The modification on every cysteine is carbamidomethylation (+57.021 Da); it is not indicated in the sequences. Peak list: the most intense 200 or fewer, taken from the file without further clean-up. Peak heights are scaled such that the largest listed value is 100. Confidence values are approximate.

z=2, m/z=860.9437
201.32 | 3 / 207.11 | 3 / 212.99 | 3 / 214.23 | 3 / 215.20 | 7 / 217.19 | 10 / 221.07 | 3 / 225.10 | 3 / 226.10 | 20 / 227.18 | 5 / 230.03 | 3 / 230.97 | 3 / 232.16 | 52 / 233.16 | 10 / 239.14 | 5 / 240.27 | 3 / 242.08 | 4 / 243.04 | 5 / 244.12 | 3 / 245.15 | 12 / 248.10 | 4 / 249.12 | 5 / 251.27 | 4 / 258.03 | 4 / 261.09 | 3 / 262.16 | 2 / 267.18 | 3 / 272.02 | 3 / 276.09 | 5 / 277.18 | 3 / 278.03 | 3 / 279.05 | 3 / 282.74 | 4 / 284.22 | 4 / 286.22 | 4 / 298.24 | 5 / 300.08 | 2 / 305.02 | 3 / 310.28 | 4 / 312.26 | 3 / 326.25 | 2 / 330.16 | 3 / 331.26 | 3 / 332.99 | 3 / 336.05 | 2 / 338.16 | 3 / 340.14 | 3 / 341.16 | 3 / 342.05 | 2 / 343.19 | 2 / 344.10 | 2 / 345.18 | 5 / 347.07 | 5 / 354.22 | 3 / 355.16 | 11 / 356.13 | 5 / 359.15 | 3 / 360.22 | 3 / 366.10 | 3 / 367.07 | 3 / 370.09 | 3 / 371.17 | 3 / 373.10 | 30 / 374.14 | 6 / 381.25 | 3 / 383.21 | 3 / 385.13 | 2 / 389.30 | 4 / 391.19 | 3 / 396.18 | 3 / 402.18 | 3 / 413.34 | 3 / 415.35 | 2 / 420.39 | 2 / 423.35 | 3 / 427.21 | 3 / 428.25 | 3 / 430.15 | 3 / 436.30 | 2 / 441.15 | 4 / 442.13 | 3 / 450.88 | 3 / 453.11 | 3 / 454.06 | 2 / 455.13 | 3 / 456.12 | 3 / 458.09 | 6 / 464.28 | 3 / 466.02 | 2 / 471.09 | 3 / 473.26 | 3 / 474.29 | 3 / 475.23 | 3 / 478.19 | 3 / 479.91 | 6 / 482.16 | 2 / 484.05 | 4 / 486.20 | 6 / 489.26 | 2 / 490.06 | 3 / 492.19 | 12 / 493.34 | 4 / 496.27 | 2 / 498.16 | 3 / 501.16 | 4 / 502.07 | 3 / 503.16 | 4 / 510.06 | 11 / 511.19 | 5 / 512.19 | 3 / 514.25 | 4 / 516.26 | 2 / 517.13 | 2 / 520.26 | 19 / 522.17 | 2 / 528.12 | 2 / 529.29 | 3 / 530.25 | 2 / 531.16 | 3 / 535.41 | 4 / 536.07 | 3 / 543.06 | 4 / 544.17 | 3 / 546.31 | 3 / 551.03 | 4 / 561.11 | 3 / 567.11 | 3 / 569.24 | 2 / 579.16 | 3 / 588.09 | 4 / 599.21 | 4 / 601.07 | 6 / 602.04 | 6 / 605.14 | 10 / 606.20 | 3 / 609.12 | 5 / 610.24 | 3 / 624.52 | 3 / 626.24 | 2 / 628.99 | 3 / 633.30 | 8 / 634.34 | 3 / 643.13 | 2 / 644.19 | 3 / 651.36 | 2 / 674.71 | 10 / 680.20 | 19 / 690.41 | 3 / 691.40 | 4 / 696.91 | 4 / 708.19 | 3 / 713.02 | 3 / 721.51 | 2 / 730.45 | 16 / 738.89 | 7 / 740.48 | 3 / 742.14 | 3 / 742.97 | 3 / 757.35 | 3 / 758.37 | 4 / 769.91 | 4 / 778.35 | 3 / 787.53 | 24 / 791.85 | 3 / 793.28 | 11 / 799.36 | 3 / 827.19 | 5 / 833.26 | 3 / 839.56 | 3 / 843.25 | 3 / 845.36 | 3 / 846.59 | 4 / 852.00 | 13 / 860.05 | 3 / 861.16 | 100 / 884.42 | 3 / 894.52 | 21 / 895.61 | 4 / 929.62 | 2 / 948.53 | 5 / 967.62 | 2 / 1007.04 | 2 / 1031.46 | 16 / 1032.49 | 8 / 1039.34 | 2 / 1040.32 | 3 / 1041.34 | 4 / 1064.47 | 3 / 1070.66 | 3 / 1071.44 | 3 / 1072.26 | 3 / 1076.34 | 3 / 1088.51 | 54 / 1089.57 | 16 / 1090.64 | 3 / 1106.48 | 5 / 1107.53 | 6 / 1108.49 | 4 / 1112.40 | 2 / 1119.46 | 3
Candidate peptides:
1) FPQFIGHTIAVYDGR | firm
Error: -0.3 ppm
Intensity explained: 36%
Protein match: Small ribosomal subunit protein uS19 (rpsS, P21476)
Protein positions: 41-55
Neutral mass: 1719.873 Da
Cleavage: one end was not made by the enzyme
Order not fixed by the main ion series: G14-R15
Assignments: 217.19 -> a2 | 232.16 -> y2 | 245.15 -> b2 | 345.18 -> a3 | 347.07 -> y3 | 355.16 -> b3-H2O | 373.10 -> b3 | 374.14 -> b3 iso1 | 492.19 -> a4 or y4-H2O | 503.16 -> b4-NH3 | 510.06 -> y4 | 511.19 -> y4 iso1 | 520.26 -> b4 | 609.12 -> y5 | 633.30 -> b5 | 634.34 -> b5 iso1 | 680.20 -> y6 | 690.41 -> b6 | 738.89 -> y13²⁺ | 787.53 -> y14²⁺ | 793.28 -> y7 | 827.19 -> b7 | 852.00 -> precursor-H2O²⁺ | 894.52 -> y8 | 895.61 -> y8 iso1 | 1031.46 -> y9 | 1032.49 -> y9 iso1 | 1088.51 -> y10 | 1089.57 -> y10 iso1

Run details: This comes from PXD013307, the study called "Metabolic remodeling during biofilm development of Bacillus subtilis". The sample material stems from Bacillus subtilis subsp. subtilis NCIB 3610 = ATCC 6051 = DSM 10. Conditions of this sample: strain: NCIB 3610; material: pellicle biofilm cells; time: 32 h. Proteolysis was carried out with trypsin. Peptide fragmentation: HCD. Fragment m/z values are accurate only to about 0.5.